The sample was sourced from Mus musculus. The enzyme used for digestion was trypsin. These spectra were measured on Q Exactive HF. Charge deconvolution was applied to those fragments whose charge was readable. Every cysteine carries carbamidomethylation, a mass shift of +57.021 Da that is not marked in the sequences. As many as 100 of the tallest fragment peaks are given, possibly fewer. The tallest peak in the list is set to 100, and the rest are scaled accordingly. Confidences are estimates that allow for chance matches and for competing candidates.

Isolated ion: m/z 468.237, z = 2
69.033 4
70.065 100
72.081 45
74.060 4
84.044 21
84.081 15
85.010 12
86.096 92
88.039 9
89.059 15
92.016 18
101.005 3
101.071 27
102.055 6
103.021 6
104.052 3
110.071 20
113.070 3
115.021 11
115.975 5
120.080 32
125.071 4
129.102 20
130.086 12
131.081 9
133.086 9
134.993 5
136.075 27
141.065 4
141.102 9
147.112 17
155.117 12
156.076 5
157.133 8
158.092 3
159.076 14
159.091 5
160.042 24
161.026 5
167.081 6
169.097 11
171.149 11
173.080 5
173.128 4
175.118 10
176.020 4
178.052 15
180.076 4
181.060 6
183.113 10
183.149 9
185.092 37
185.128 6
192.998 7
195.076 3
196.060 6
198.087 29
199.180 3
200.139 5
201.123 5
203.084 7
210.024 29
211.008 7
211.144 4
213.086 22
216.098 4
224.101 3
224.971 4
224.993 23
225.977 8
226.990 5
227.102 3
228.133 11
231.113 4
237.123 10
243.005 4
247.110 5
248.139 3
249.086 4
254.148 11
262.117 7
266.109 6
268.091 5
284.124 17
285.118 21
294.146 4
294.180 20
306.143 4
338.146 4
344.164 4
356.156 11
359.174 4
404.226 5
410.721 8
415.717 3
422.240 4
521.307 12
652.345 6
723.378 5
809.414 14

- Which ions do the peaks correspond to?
  * 147.112 = y1
* 294.180 = y2
* 422.240 = y3
* 521.307 = y4
* 652.345 = y5
* 723.378 = y6
* 410.721 = y7^2+
* 213.086 = b2
* 284.124 = b3
* 129.102 = y1-H2O
* 130.086 = y1-NH3
* 404.226 = y3-H2O
* 195.076 = b2-H2O
* 266.109 = b3-H2O
* 88.039 = a1
* 185.092 = a2
* 359.174 = MVQ internal
* 70.065 = immonium P
* 72.081 = immonium V
* 84.044 = immonium Q-NH3
* 84.081 = immonium K-NH3
* 101.071 = immonium Q
* 104.052 = immonium M
* 120.080 = immonium F

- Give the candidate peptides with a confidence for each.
  DPAMVQFK, almost certain, 99%